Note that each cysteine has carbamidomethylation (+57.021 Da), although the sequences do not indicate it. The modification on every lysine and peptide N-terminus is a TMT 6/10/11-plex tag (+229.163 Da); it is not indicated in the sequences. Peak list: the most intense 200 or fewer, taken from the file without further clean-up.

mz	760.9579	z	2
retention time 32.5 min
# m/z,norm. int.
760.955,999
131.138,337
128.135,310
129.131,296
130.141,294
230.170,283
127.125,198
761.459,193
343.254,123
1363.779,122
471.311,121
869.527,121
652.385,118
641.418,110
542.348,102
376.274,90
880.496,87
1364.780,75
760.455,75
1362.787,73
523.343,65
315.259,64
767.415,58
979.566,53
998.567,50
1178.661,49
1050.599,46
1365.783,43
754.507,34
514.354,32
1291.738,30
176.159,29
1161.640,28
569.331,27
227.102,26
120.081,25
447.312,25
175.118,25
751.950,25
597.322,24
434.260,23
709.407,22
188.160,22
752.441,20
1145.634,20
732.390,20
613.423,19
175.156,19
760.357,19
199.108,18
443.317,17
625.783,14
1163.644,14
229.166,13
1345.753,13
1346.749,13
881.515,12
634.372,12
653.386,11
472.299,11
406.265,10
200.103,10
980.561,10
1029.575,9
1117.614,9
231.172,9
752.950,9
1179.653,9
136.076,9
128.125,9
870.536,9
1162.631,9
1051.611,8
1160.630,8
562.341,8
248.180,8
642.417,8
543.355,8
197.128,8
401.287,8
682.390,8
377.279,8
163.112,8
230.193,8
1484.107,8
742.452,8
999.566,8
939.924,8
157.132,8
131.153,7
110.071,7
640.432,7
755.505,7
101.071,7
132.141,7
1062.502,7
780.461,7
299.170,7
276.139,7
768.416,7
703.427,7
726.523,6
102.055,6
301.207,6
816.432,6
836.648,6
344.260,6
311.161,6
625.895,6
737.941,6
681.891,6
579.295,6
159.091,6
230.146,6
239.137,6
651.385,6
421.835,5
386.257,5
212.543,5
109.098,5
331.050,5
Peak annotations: 101.071 imm Q | 102.055 imm E | 120.081 imm F | 127.125 reporter | 128.125 reporter | 128.135 reporter | 129.131 reporter | 130.141 reporter | 131.138 reporter | 132.141 reporter isotope | 200.103 int. QA | 230.170 whole tag | 231.172 whole tag isotope | 299.170 int. QAV | 315.259 a1 | 343.254 b1 | 344.260 b1 isotope | 376.274 y1 | 377.279 y1 isotope | 443.317 a2 | 471.311 b2 | 514.354 a3 | 523.343 y2 | 542.348 b3 | 543.355 b3 isotope | 613.423 a4 | 634.372 y3-H2O | 641.418 b4 | 642.417 b4 isotope | 652.385 y3 | 653.386 y3 isotope | 751.950 p-H2O++ | 752.441 p-NH3++ | 754.507 b5 | 755.505 b5 isotope | 760.955 p++ | 761.459 p++ isotope | 767.415 y4 | 768.416 y4 isotope | 869.527 b6 | 870.536 b6 isotope | 880.496 y5 | 979.566 y6 | 980.561 y6 isotope | 998.567 b7 | 999.566 b7 isotope | 1050.599 y7 | 1051.611 y7 isotope | 1145.634 b8 | 1161.640 y8-NH3 | 1178.661 y8
Best hit: LQAVLDEFK, probability 99%
Modifications: only the fixed ones
Mass error: -0.2 ppm
Share of listed intensity explained: 80%
Cleavages seen: 8 of 8
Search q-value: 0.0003
Source protein: TATA-box binding protein associated factor 7 (TAF7, F1NI87)
Neutral mass: 1519.901 Da
Order taken from the database: none

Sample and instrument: Sample species: Gallus gallus. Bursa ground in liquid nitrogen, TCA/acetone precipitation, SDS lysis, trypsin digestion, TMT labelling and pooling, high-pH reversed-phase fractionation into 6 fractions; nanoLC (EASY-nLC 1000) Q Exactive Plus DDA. The sample: strain: specific-pathogen-free chicken; material: bursa of Fabricius; fraction: 5. Protease for the digest: trypsin. Acquired on Q Exactive Plus with HCD.